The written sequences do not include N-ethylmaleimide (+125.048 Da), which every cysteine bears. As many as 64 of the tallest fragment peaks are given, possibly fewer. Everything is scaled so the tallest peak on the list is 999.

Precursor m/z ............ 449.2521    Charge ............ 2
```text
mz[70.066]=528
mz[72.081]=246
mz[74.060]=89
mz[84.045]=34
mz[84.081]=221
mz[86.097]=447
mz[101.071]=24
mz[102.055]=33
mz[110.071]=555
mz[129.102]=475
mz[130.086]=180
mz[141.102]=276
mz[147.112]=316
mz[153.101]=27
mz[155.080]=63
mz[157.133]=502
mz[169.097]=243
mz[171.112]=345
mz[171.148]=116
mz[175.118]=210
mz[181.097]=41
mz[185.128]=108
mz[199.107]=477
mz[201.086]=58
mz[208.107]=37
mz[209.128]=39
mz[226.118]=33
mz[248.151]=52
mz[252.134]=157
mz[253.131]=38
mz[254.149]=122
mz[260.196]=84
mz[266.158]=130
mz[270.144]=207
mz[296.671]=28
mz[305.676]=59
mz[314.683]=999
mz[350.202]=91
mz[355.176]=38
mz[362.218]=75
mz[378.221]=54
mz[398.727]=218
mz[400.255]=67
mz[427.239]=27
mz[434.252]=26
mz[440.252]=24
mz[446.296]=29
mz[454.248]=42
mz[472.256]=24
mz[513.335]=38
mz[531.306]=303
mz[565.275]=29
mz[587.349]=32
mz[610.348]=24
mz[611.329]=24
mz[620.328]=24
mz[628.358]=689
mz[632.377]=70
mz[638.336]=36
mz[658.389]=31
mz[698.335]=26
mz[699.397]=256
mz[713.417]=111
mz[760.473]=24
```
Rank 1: TPAPPMKR
Estimated confidence: high, 99%
Other possibilities: n/a
Monoisotopic mass: 896.4902 Da | Precursor error: -0.6 ppm | Cleavages seen: 6 of 7 | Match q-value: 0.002 | Precursor neutral mass: 896.490 Da | Termini: one end was not made by the enzyme
Peak assignments: 175.12 [y1 +R]; 434.25 [y3 +MK]; 531.31 [y4 +P]; 266.16 [y4(2+)]; 628.36 [y5 +P]; 314.68 [y5(2+)]; 699.40 [y6 +A]; 350.20 [y6(2+)]; 398.73 [y7(2+) +P]; 199.11 [b2 +TP]; 270.14 [b3 +A]; 611.33 [y5-NH3]; 181.10 [b2-H2O]; 252.13 [b3-H2O]; 74.06 [a1]; 171.11 [a2]; 141.10 [int. PA-CO]; 169.10 [int. PA]; 454.25 [int. PPMK]; 70.07 [immonium P]; 84.08 [immonium K-NH3]

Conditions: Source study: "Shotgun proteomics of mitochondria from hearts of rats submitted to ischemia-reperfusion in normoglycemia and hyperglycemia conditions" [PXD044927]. Sample origin: Rattus norvegicus. The sample: material: cardiac mitochondria; treatment: ex vivo ischemia-reperfusion; medium: hyperglycemic Krebs-Henseleit buffer. Proteins were digested with trypsin. MS instrument: Q Exactive HF.